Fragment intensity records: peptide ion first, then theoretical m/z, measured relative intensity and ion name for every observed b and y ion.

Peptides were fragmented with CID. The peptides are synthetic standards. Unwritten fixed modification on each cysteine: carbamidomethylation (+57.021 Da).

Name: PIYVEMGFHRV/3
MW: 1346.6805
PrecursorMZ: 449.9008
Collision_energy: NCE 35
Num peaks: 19
206.127 3 y3^2
211.144 12 b2
274.187 4 y2
279.661 4 y4^2
308.172 7 y5^2
373.692 23 y6^2
374.207 10 b3
411.246 21 y3
438.213 8 y7^2
473.276 3 b4
487.747 8 y8^2
558.315 5 y4
569.279 100 y9^2
602.318 12 b5
615.336 14 y5
625.821 30 y10^2
746.377 5 y6
790.380 3 b7
875.419 5 y7

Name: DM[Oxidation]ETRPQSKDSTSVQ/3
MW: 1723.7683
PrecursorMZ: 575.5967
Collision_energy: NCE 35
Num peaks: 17
246.145 4 y2
263.070 5 b2
392.112 2 b3
493.160 2 b4
521.257 5 y5
538.765 3 y10^2
602.767 2 b10^2
616.815 5 y11^2
649.261 9 b5
667.339 14 y12^2
696.807 3 b12^2
731.860 61 y13^2
740.323 14 b13^2
764.378 1 y7
789.857 100 b14^2
874.372 4 b7
961.404 2 b8

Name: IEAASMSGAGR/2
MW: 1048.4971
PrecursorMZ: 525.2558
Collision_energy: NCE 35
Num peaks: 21
175.119 2 y1
232.140 5 y2
243.134 41 b2
303.178 3 y3
314.171 19 b3
360.199 21 y4
385.208 14 b4
404.193 5 y9^2
447.231 33 y5
468.714 4 y10^2
472.240 7 b5
578.271 21 y6
603.281 11 b6
665.304 46 y7
690.313 6 b7
736.341 26 y8
747.334 2 b8
807.378 100 y9
818.371 4 b9
875.393 2 b10
936.420 5 y10

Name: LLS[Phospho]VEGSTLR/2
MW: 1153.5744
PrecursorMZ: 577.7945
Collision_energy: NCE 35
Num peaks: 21
175.119 5 y1
227.175 33 b2
267.156 1 y5^2
288.203 7 y2
331.677 4 y6^2
389.251 22 y3
394.174 18 b3
464.710 5 y8^2
476.283 16 y4
493.242 2 b4
521.252 22 y9^2
533.304 97 y5
622.285 21 b5
662.347 100 y6
679.306 4 b6
761.415 27 y7
766.338 2 b7
867.386 1 b8
928.414 89 y8
980.470 1 b9
1041.498 2 y9

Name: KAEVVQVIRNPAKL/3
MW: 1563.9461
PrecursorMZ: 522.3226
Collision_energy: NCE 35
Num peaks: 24
200.139 2 b2
260.197 8 y2
328.192 2 b6^2
329.182 2 b3
377.727 2 b7^2
406.261 2 y7^2
428.287 5 y4
434.269 3 b8^2
455.795 4 y8^2
512.319 17 b9^2
527.319 2 b5
542.330 3 y5
569.341 29 b10^2
617.867 5 b11^2
618.893 10 y11^2
653.385 100 b12^2
655.377 4 b6
683.414 36 y12^2
698.431 4 y6
717.433 31 b13^2
718.933 68 y13^2
754.446 4 b7
811.515 3 y7
910.583 2 y8

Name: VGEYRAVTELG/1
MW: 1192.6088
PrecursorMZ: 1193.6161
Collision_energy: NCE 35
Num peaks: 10
605.304 9 b5
676.341 3 b6
745.420 2 y7
775.410 2 b7
876.457 3 b8
908.484 100 y8
1005.500 35 b9
1037.526 3 y9
1094.548 2 y10
1118.584 13 b10

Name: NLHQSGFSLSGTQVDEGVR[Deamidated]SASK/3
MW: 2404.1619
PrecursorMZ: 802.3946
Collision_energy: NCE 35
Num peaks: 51
234.145 5 y2
305.182 10 y3
365.193 1 b3
392.214 57 y4
392.690 13 b7^2
475.233 3 y9^2
493.252 8 b4
524.767 6 y10^2
536.265 9 b10^2
549.299 58 y5
564.775 2 b11^2
580.284 10 b5
588.796 13 y11^2
615.299 17 b12^2
637.305 4 b6
639.320 8 y12^2
648.367 16 y6
667.831 12 y13^2
679.328 57 b13^2
705.389 47 y7
711.347 33 y14^2
728.863 100 b14^2
767.889 6 y15^2
784.374 24 b7
786.376 47 b15^2
811.405 2 y16^2
834.432 27 y8
850.897 45 b16^2
871.406 10 b8
879.408 23 b17^2
884.939 2 y17^2
913.450 4 y18^2
928.942 64 b18^2
949.458 92 y9
956.966 2 y19^2
984.490 17 b9
1007.485 71 b19^2
1020.995 2 y20^2
1048.527 47 y10
1051.001 21 b20^2
1071.522 14 b10
1089.525 10 y21^2
1128.543 6 b11
1130.035 16 b22^2
1176.585 10 y11
1229.591 7 b12
1277.633 3 y12
1334.655 4 y13
1357.650 3 b13
1421.687 3 y14
1456.718 3 b14